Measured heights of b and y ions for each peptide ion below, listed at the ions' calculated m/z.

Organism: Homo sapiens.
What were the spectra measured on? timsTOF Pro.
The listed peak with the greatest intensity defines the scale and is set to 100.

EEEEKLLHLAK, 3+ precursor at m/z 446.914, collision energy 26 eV
```text
323.140:100% [b5++],
331.234:99% [y3+],
468.293:51% [y4+],
504.753:50% [b8++],
581.377:33% [y5+],
596.814:53% [b10++],
694.461:68% [y6+],
871.441:60% [b7+]
```

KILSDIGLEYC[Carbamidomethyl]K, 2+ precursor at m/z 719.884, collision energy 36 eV
```text
242.186:33% [b2+],
307.143:43% [y2+],
355.270:21% [b3+],
442.302:36% [b4+],
470.207:56% [y3+],
557.329:55% [b5+],
599.249:46% [y4+],
670.413:7% [b6+],
712.333:50% [y5+],
727.435:47% [b7+],
769.355:100% [y6+],
840.519:26% [b8+],
882.439:15% [y7+],
969.562:32% [b9+],
997.466:40% [y8+],
1084.498:39% [y9+],
1132.625:7% [b10+],
1197.582:41% [y10+],
1310.666:29% [y11+]
```

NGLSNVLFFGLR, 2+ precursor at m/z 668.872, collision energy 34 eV
```text
285.156:34% [b3+],
345.224:27% [y3+],
372.188:31% [b4+],
492.293:48% [y4+],
585.299:37% [b6+],
639.361:70% [y5+],
752.445:100% [y6+],
851.514:6% [y7+],
965.557:64% [y8+],
1052.589:56% [y9+],
1222.694:14% [y11+]
```

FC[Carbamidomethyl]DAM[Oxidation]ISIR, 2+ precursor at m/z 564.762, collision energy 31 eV
```text
288.203:38% [y2+],
375.235:50% [y3+],
423.133:55% [b3+],
488.319:10% [y4+],
494.170:44% [b4+],
635.354:41% [y5+],
706.392:71% [y6+],
821.419:100% [y7+],
981.449:49% [y8+]
```

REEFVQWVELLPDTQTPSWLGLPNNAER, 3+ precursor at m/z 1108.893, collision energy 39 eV
```text
304.162:26% [y2+],
395.198:20% [b6++],
415.194:25% [b3+],
488.238:33% [b7++],
489.242:39% [y4+],
537.772:27% [b8++],
562.262:49% [b4+],
585.307:28% [y10++],
602.293:87% [b9++],
603.284:25% [y5+],
658.835:68% [b10++],
661.330:30% [b5+],
677.349:90% [y12++],
700.337:100% [y6+],
715.377:76% [b11++],
727.873:35% [y13++],
789.389:29% [b6+],
813.421:30% [y7+],
842.426:24% [y15++],
870.443:63% [y8+],
871.941:7% [b14++],
935.970:37% [b15++],
948.466:34% [y17++],
975.468:20% [b7+],
983.527:33% [y9+],
986.494:54% [b16++],
1005.008:32% [y18++],
1061.550:38% [y19++],
1074.537:25% [b8+],
1078.537:23% [b18++],
1126.071:17% [y20++],
1169.606:12% [y10+],
1171.576:28% [b19++],
1175.605:31% [y21++],
1203.579:33% [b9+],
1228.118:18% [b20++],
1256.629:49% [b21++],
1256.638:28% [y11+],
1313.171:35% [b22++],
1316.663:6% [b10+],
1332.674:26% [y23++],
1353.691:31% [y12+],
1429.747:19% [b11+],
1454.739:48% [y13+],
1455.743:29% [y25++],
1511.259:6% [b26++]
```

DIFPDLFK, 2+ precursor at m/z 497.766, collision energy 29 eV
```text
294.181:40% [y2+],
407.265:38% [y3+],
473.239:46% [b4+],
522.292:28% [y4+],
588.266:32% [b5+],
619.345:81% [y5+],
766.413:100% [y6+]
```

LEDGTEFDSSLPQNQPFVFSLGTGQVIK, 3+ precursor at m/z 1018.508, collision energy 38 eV
```text
260.197:77% [y2+],
359.265:37% [y3+],
415.182:49% [b4+],
516.230:41% [b5+],
544.345:43% [y5+],
645.273:38% [b6+],
645.393:18% [y6+],
696.898:100% [y13++],
702.414:47% [y7+],
760.927:31% [y14++],
792.341:44% [b7+],
815.499:51% [y8+],
902.531:36% [y9+],
907.368:7% [b8+],
930.504:49% [y17++],
987.046:40% [y18++],
994.400:22% [b9+],
1030.562:56% [y19++],
1049.599:9% [y10+],
1081.432:29% [b10+],
1148.667:24% [y11+],
1194.516:28% [b11+],
1205.126:8% [y22++],
1269.647:8% [y23++],
1291.569:7% [b12+],
1392.789:39% [y13+],
1406.195:30% [y26++],
1419.627:7% [b13+],
1634.890:16% [y15+],
1661.729:7% [b15+]
```

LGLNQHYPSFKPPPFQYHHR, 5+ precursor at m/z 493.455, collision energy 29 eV
```text
284.197:36% [b3+],
312.178:39% [y2+],
398.240:33% [b4+],
444.217:20% [y6++],
449.237:39% [y3+],
462.240:31% [b8++],
492.744:30% [y7++],
526.298:54% [b5+],
541.270:100% [y8++],
589.796:54% [y9++],
612.300:30% [y4+],
643.338:6% [b11++],
740.359:44% [y5+],
862.451:7% [b15++],
887.427:22% [y6+],
984.480:32% [y7+],
1081.533:22% [y8+],
1178.585:25% [y9+]
```

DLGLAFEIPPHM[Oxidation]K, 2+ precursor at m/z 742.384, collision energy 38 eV
```text
229.118:74% [b2+],
286.140:83% [b3+],
399.224:100% [b4+],
431.207:63% [y3+],
470.261:24% [b5+],
528.260:35% [y4+],
617.329:42% [b6+],
625.313:72% [y5+],
738.397:40% [y6+],
746.372:79% [b7+]
```

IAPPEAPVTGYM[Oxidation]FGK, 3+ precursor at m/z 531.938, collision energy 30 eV
```text
351.203:100% [y3+],
379.234:35% [b4+],
498.238:26% [y4+],
508.250:35% [y9++],
508.277:22% [b5+],
579.314:80% [b6+],
608.289:27% [y11++],
656.816:46% [y12++],
661.301:20% [y5+],
676.366:12% [b7+],
705.342:15% [y13++],
718.323:39% [y6+],
775.435:13% [b8+],
819.371:60% [y7+],
876.483:5% [b9+],
918.439:13% [y8+],
933.504:21% [b10+],
1015.492:17% [y9+],
1086.529:25% [y10+],
1215.571:19% [y11+]
```

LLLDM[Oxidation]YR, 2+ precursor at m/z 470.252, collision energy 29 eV
```text
338.182:56% [y2+],
340.259:55% [b3+],
485.218:54% [y3+],
600.245:66% [y4+],
713.329:100% [y5+],
826.413:45% [y6+]
```

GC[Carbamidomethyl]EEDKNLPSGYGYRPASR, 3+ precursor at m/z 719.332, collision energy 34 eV
```text
347.102:35% [b3+],
430.241:31% [y4+],
476.145:41% [b4+],
591.172:25% [b5+],
605.802:100% [y11++],
662.344:91% [y12++],
719.266:38% [b6+],
719.365:58% [y13++],
783.413:21% [y14++],
833.309:39% [b7+],
840.926:78% [y15++],
905.448:64% [y16++],
946.393:66% [b8+],
969.969:46% [y17++]
```

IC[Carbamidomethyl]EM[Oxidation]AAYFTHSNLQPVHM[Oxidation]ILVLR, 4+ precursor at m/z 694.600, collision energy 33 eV
```text
274.122:33% [b2+],
288.203:70% [y2+],
380.741:84% [y6++],
387.271:100% [y3+],
403.165:42% [b3+],
449.271:72% [y7++],
500.355:53% [y4+],
547.331:65% [y9++],
550.200:39% [b4+],
611.360:17% [y10++],
613.440:69% [y5+],
621.237:8% [b5+],
664.276:53% [b11++],
667.902:17% [y11++],
692.274:17% [b6+],
721.297:43% [b12++],
724.924:48% [y12++],
760.475:38% [y6+],
768.440:69% [y13++],
836.969:45% [y14++],
855.338:8% [b7+],
887.493:41% [y15++],
897.534:25% [y7+],
961.027:44% [y16++],
996.602:15% [y8+],
1002.406:20% [b8+],
1042.559:38% [y17++],
1078.078:43% [y18++],
1093.655:29% [y9+],
1113.596:9% [y19++],
1221.714:23% [y10+],
1441.588:8% [b12+]
```

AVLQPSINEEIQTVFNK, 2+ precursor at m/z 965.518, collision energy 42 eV
```text
284.197:73% [b3+],
408.224:89% [y3+],
412.255:100% [b4+],
507.293:49% [y4+],
509.308:48% [b5+],
596.340:10% [b6+],
608.340:49% [y5+],
709.424:65% [b7+],
736.399:12% [y6+],
823.467:49% [b8+],
978.525:32% [y8+],
1081.552:29% [b10+],
1107.568:12% [y9+],
1221.611:13% [y10+],
1334.695:40% [y11+],
1518.780:42% [y13+]
```